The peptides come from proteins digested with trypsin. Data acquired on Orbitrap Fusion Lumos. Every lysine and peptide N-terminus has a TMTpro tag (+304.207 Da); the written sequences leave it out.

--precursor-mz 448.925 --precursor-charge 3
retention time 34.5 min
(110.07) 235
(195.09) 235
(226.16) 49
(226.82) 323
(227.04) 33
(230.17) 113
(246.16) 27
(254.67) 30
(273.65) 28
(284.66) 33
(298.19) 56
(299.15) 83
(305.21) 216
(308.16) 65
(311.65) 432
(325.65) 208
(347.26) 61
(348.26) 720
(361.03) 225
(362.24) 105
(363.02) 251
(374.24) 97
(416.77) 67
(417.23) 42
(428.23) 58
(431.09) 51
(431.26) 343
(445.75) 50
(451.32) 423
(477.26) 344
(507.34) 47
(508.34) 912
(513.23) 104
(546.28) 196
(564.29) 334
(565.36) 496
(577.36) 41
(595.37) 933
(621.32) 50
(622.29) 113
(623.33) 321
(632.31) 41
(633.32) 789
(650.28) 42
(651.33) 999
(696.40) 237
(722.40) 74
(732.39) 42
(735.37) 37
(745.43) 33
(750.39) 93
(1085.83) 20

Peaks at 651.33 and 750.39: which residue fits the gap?
The gap is 99.06, which matches valine (V), residue mass 99.07.

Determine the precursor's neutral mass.
The value is 1343.753 Da, the product of (m/z − 1.00728) and 3.

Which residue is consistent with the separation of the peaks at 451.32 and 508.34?
Between the peaks lies a gap of 57.02, matching glycine (G), for which the residue mass is 57.02.

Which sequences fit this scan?
GDSSVSGK
Conf.: near certain

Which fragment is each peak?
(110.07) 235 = unknown
(195.09) 235 = unknown
(226.16) 49 = y1²⁺
(226.82) 323 = unknown
(227.04) 33 = unknown
(230.17) 113 = unknown
(246.16) 27 = unknown
(254.67) 30 = y2²⁺
(273.65) 28 = unknown
(284.66) 33 = unknown
(298.19) 56 = y3²⁺
(299.15) 83 = unknown
(305.21) 216 = whole tag
(308.16) 65 = unknown
(311.65) 432 = unknown
(325.65) 208 = unknown
(347.26) 61 = unknown
(348.26) 720 = unknown
(361.03) 225 = unknown
(362.24) 105 = b1
(363.02) 251 = unknown
(374.24) 97 = unknown
(416.77) 67 = unknown
(417.23) 42 = unknown
(428.23) 58 = unknown
(431.09) 51 = unknown
(431.26) 343 = unknown
(445.75) 50 = unknown
(451.32) 423 = y1
(477.26) 344 = b2
(507.34) 47 = unknown
(508.34) 912 = y2
(513.23) 104 = unknown
(546.28) 196 = b3-H2O
(564.29) 334 = b3
(565.36) 496 = unknown
(577.36) 41 = y3-H2O
(595.37) 933 = y3
(621.32) 50 = unknown
(622.29) 113 = unknown
(623.33) 321 = a4
(632.31) 41 = unknown
(633.32) 789 = b4-H2O
(650.28) 42 = unknown
(651.33) 999 = b4
(696.40) 237 = unknown
(722.40) 74 = a5
(732.39) 42 = b5-H2O
(735.37) 37 = unknown
(745.43) 33 = unknown
(750.39) 93 = b5
(1085.83) 20 = unknown

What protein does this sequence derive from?
Probable cytochrome C-type biogenesis protein (Bd1606, Q6MMM1), residues 198 to 205.

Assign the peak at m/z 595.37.
The signal at m/z 595.37 corresponds to y3, namely the last 3 residues (SGK), charge 1+.

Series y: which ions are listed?
y1, y2 and y3.

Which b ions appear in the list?
b1, b2, b3, b4 and b5.